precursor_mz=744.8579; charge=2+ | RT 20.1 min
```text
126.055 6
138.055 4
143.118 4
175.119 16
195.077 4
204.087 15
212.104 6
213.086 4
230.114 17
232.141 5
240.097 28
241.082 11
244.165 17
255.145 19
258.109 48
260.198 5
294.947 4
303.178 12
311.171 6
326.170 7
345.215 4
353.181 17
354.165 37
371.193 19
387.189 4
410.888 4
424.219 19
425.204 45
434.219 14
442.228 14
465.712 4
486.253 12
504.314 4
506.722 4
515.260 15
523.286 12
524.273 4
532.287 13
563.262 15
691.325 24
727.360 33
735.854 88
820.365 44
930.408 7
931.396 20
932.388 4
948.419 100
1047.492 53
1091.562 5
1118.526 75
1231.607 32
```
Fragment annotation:
ion	m/z
y1	175.119
y2	303.178
y3	434.219
y4	563.262
y5	691.325
y6	820.365
y7	948.419
y8	1047.492
y9	1118.526
y10	1231.607
b2	258.109
b3	371.193
b4	442.228
y7-H2O	930.408
y7-NH3	931.396
y7-H2O^2	465.712
b2-H2O	240.097
b2-NH3	241.082
b3-H2O	353.181
b3-NH3	354.165
b4-H2O	424.219
b4-NH3	425.204
b5-H2O	523.286
b5-NH3	524.273
a2	230.114
prec-H2O^2	735.854
Candidate: QEIAVQEQEMQR
Chance of being right: 99%
Also possible: none
Modified residues: none; Chemical formula: C60H101N19O23S; Theoretical neutral mass: 1487.7038 Da; Precursor mass error: -1.7 ppm; Backbone bonds with an ion: 10 of 11

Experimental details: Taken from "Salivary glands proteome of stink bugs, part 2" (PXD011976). Species: Nezara viridula. Sample details: material: salivary glands; sex and stage: mature female; extract: soluble protein extract, trypsin digest. The proteins underwent trypsin digestion. Spectra from Q Exactive Plus.